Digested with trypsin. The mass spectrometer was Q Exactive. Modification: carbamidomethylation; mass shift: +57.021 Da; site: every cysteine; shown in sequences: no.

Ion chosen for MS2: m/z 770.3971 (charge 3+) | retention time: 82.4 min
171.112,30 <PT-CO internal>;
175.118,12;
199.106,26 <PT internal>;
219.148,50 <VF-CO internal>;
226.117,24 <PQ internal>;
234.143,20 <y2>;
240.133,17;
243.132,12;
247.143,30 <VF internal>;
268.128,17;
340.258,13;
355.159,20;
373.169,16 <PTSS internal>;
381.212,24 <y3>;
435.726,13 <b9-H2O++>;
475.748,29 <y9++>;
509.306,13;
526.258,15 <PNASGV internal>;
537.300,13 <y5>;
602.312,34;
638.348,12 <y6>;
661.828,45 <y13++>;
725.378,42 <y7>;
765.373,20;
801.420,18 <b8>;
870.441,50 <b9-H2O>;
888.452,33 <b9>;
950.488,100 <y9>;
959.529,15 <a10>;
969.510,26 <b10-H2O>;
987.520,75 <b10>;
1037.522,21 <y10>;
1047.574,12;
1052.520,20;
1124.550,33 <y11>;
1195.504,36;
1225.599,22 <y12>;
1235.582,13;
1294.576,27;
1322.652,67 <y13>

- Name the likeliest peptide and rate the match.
  KFPNASGVSVPTSSPQSTGVFSK (confidence 99%)

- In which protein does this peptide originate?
  Poly [ADP-ribose] polymerase (parp14rs1, A0A671VZ19), residues 1167 to 1189.

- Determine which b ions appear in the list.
  b8, b9 and b10.